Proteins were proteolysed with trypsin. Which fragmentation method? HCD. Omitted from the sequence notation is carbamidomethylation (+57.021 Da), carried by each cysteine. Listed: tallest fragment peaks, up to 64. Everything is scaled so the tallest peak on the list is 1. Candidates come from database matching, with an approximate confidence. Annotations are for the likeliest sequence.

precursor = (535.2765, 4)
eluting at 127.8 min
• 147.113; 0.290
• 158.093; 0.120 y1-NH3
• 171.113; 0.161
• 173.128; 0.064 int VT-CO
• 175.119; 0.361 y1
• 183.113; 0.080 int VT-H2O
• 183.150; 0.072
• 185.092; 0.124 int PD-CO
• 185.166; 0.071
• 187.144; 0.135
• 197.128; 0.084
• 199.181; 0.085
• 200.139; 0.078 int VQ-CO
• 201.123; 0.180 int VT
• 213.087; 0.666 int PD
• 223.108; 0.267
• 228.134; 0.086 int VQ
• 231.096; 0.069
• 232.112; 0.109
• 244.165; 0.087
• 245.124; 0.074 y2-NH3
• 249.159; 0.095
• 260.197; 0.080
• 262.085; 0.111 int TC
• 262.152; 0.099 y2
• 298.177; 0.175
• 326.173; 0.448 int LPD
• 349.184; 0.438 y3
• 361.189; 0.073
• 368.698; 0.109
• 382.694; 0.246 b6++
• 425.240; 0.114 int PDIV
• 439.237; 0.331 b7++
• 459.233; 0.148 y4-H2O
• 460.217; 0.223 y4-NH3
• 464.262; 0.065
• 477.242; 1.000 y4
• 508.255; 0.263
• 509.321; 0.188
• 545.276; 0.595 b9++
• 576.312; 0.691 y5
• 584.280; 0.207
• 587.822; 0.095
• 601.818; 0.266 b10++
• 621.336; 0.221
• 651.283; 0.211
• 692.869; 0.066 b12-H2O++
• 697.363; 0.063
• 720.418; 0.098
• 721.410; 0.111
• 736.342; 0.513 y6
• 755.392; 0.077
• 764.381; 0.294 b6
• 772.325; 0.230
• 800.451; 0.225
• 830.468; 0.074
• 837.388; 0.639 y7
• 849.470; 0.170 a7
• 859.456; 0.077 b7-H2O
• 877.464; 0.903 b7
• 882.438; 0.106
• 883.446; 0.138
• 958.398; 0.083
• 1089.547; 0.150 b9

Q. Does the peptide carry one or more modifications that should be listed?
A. No, there is none to report.

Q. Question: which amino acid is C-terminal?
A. Arginine, R.

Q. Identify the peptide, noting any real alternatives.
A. ENRNHLLPDIVTCVQSSR
Match probability: 99%
Further peaks fit a co-eluting peptide: RPSENLGQVLFGER (3+), giving y4 508.255; b5 584.280; y5 621.336; b6 697.363; b8 882.438